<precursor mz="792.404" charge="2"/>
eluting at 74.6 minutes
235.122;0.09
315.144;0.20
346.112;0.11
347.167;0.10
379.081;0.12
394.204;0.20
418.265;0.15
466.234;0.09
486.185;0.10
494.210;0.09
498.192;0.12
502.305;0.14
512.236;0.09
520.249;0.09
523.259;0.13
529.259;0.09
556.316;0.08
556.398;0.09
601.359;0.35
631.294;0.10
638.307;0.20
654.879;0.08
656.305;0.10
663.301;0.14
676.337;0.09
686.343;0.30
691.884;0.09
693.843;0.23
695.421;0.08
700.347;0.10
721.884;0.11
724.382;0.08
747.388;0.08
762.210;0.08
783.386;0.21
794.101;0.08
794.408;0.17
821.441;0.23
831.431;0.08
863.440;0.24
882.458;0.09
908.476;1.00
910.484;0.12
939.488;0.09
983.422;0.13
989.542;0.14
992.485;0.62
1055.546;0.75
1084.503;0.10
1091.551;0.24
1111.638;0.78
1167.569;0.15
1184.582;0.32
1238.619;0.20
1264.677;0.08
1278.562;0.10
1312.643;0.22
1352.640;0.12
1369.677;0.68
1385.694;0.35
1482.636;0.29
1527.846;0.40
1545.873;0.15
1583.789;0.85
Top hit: TLGQEFSGYVQQVK
Confidence: 0.99
Other candidates: -
PTMs: none
Molecular formula: C71H110N18O23
Explained intensity: 42%
Bond coverage: 8 of 13
Organism: Homo sapiens
Peptide ends: one end was not made by the enzyme
Peak annotations:
235.122;0.09 <?>
315.144;0.20 <?>
346.112;0.11 <?>
347.167;0.10 <?>
379.081;0.12 <?>
394.204;0.20 <?>
418.265;0.15 <?>
466.234;0.09 <?>
486.185;0.10 <?>
494.210;0.09 <?>
498.192;0.12 <?>
502.305;0.14 <y4>
512.236;0.09 <b5-NH3>
520.249;0.09 <?>
523.259;0.13 <?>
529.259;0.09 <b5>
556.316;0.08 <?>
556.398;0.09 <?>
601.359;0.35 <y5>
631.294;0.10 <?>
638.307;0.20 <?>
654.879;0.08 <?>
656.305;0.10 <?>
663.301;0.14 <?>
676.337;0.09 <b6>
686.343;0.30 <?>
691.884;0.09 <?>
693.843;0.23 <?>
695.421;0.08 <?>
700.347;0.10 <?>
721.884;0.11 <?>
724.382;0.08 <?>
747.388;0.08 <y6-NH3>
762.210;0.08 <?>
783.386;0.21 <p-H2O++>
794.101;0.08 <?>
794.408;0.17 <?>
821.441;0.23 <y7>
831.431;0.08 <?>
863.440;0.24 <?>
882.458;0.09 <?>
908.476;1.00 <y8>
910.484;0.12 <?>
939.488;0.09 <?>
983.422;0.13 <b9>
989.542;0.14 <?>
992.485;0.62 <?>
1055.546;0.75 <y9>
1084.503;0.10 <?>
1091.551;0.24 <?>
1111.638;0.78 <?>
1167.569;0.15 <y10-NH3>
1184.582;0.32 <y10>
1238.619;0.20 <?>
1264.677;0.08 <?>
1278.562;0.10 <?>
1312.643;0.22 <y11>
1352.640;0.12 <y12-NH3>
1369.677;0.68 <y12>
1385.694;0.35 <?>
1482.636;0.29 <?>
1527.846;0.40 <?>
1545.873;0.15 <?>
1583.789;0.85 <p>

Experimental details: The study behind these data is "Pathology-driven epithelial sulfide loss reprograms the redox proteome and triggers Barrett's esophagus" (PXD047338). Sample from Homo sapiens. Enzymatic digestion was performed using trypsin. Data were collected on timsTOF Pro 2.